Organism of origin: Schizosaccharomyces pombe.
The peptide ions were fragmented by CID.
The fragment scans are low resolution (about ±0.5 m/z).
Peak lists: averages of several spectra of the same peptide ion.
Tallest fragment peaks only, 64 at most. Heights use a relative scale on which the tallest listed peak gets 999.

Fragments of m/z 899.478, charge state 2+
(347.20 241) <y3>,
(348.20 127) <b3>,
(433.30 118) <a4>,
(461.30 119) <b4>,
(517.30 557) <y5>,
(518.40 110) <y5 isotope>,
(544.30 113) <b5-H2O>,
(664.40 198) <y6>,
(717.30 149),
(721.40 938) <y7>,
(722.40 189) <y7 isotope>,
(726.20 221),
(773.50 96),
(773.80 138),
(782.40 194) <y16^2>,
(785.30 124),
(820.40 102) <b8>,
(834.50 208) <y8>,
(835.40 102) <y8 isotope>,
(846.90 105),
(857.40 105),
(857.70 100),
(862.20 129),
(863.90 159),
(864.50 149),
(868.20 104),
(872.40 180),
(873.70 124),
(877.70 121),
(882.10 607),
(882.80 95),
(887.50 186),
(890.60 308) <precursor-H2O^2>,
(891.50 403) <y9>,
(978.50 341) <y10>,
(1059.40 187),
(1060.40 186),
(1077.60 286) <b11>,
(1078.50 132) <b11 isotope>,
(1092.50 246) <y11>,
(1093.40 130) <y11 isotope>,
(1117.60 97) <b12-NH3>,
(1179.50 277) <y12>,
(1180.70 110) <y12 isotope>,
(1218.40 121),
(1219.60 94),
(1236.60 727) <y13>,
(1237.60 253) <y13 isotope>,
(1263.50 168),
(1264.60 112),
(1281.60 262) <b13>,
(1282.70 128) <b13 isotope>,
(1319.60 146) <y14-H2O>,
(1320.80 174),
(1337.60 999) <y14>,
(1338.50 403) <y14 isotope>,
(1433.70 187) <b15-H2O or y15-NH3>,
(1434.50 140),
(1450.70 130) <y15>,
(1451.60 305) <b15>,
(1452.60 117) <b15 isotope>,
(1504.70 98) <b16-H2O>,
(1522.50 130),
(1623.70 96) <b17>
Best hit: YALITGSNSGLGFGIATR
Chance of being right: 99%
PTMs: none
Chemical formula: C80H128N22O25
Share of listed intensity explained: 69%
Protein match: 3-keto-steroid reductase erg27 (erg27, O74732)
Taxon: Schizosaccharomyces pombe